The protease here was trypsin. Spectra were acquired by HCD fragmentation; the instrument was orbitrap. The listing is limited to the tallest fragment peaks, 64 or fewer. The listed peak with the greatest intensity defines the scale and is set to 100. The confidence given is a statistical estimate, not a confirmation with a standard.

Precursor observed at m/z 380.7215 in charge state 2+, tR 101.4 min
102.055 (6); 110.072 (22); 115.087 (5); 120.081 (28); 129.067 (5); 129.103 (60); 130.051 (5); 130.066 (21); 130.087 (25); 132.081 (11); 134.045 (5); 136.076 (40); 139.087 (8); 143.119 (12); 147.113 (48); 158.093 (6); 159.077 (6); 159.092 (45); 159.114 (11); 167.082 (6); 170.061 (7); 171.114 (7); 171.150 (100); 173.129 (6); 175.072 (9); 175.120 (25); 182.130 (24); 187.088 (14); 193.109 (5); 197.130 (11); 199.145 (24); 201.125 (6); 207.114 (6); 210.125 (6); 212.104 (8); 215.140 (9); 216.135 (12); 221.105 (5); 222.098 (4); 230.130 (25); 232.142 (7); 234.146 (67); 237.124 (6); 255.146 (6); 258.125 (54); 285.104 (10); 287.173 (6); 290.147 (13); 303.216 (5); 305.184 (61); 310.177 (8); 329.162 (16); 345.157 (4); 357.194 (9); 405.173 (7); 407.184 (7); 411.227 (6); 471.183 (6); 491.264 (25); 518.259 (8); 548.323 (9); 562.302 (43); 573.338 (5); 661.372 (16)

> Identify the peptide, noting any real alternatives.
VVAWASK, probability 0.99

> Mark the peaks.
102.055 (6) unknown; 110.072 (22) unknown; 115.087 (5) unknown; 120.081 (28) unknown; 129.067 (5) unknown; 129.103 (60) y1-18; 130.051 (5) unknown; 130.066 (21) unknown; 130.087 (25) y1-17; 132.081 (11) unknown; 134.045 (5) unknown; 136.076 (40) unknown; 139.087 (8) unknown; 143.119 (12) internal VA-28; 147.113 (48) y1; 158.093 (6) unknown; 159.077 (6) internal AS; 159.092 (45) imm W; 159.114 (11) unknown; 167.082 (6) unknown; 170.061 (7) unknown; 171.114 (7) internal VA; 171.150 (100) a2; 173.129 (6) unknown; 175.072 (9) unknown; 175.120 (25) unknown; 182.130 (24) unknown; 187.088 (14) unknown; 193.109 (5) unknown; 197.130 (11) unknown; 199.145 (24) b2; 201.125 (6) unknown; 207.114 (6) unknown; 210.125 (6) unknown; 212.104 (8) unknown; 215.140 (9) unknown; 216.135 (12) y2-18; 221.105 (5) unknown; 222.098 (4) unknown; 230.130 (25) internal AW-28; 232.142 (7) unknown; 234.146 (67) y2; 237.124 (6) unknown; 255.146 (6) unknown; 258.125 (54) internal AW; 285.104 (10) unknown; 287.173 (6) y3-18; 290.147 (13) unknown; 303.216 (5) unknown; 305.184 (61) y3; 310.177 (8) unknown; 329.162 (16) internal AWA; 345.157 (4) internal WAS; 357.194 (9) internal VAW; 405.173 (7) unknown; 407.184 (7) unknown; 411.227 (6) unknown; 471.183 (6) unknown; 491.264 (25) y4; 518.259 (8) unknown; 548.323 (9) unknown; 562.302 (43) y5; 573.338 (5) unknown; 661.372 (16) y6

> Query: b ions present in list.
b2.

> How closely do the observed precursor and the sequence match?
The calculated m/z comes out at 380.7212, for an error of +0.7 ppm.

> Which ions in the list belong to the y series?
y1, y2, y3, y4, y5 and y6.

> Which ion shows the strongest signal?
Peak m/z 171.150 -> a2: the first 2 residues (VV), charge 1+, minus CO.